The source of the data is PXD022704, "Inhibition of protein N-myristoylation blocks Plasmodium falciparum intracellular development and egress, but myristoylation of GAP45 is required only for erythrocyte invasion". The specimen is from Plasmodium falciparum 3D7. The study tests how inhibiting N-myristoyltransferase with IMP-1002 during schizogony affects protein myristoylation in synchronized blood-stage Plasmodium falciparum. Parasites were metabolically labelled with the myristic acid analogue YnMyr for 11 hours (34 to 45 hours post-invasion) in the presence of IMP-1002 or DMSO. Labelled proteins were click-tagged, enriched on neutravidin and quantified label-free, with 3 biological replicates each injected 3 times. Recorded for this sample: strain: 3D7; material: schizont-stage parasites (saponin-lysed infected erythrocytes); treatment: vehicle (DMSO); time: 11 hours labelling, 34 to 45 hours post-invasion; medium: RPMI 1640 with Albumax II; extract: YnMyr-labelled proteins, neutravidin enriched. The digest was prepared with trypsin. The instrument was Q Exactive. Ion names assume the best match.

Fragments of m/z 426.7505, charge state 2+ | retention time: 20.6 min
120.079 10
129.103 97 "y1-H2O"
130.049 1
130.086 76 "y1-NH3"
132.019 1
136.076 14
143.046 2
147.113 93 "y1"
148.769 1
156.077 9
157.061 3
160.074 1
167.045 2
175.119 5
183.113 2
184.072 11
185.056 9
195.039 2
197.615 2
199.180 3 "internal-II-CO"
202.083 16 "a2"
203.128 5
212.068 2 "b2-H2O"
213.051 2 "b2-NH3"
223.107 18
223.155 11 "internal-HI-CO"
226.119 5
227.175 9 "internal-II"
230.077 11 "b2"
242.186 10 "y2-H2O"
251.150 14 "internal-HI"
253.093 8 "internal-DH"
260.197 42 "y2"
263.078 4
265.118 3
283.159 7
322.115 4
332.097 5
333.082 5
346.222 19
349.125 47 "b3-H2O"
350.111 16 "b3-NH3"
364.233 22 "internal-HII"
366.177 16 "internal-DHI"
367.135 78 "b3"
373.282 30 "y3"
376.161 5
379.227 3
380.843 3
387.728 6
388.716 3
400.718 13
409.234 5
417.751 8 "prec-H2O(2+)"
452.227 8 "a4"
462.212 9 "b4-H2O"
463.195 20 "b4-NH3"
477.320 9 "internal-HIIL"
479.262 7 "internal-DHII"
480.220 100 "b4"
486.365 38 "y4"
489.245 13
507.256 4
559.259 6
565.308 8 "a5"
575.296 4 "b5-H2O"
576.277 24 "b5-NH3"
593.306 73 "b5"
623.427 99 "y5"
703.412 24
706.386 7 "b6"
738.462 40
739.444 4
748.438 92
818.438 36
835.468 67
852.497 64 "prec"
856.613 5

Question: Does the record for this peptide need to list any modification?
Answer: No modification to report.

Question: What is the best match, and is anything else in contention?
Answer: NDHIILK
ID confidence: firm

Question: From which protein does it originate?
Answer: Multidrug resistance protein 1 (PF3D7_0523000, Q7K6A5), residues 1182 to 1188.

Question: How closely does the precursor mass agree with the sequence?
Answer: From the calculated m/z, 426.7505, an error of -0.1 ppm follows.